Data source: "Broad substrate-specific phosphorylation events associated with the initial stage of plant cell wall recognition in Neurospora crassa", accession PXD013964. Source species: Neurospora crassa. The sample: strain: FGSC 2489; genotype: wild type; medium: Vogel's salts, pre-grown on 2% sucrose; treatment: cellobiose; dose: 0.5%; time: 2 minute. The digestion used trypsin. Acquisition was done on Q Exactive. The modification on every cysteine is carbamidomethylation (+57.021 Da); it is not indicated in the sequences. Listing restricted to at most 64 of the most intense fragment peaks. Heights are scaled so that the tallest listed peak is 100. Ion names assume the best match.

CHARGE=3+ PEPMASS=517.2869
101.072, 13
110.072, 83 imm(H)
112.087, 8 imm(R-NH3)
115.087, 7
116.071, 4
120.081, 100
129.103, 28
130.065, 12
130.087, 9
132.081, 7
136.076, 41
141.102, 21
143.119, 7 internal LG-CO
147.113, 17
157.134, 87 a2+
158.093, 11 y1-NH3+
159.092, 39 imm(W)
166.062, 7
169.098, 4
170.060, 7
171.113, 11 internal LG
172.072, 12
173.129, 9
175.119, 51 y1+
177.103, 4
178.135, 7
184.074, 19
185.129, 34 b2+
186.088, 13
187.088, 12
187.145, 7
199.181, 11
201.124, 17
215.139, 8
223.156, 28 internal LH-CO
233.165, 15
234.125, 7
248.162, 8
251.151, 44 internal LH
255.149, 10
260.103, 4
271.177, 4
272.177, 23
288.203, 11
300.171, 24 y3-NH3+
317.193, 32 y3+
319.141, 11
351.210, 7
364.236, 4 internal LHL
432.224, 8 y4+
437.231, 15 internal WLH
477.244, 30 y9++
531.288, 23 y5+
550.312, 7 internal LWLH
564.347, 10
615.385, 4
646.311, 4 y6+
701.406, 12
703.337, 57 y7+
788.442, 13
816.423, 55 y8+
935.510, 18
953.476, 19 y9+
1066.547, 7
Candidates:
  ALLWLHLGDVDAAR | 99%
Modified residues: none; Molecular formula: C71H112N20O19; Monoisotopic mass: 1548.8413 Da; Error: -1.5 ppm; Intensity explained: 55%; Backbone bonds with an ion: 9 of 13; From protein: Tetratricopeptide repeat protein 15 (NCU04498, V5IP18); Species: Neurospora crassa; Precursor neutral mass: 1548.839 Da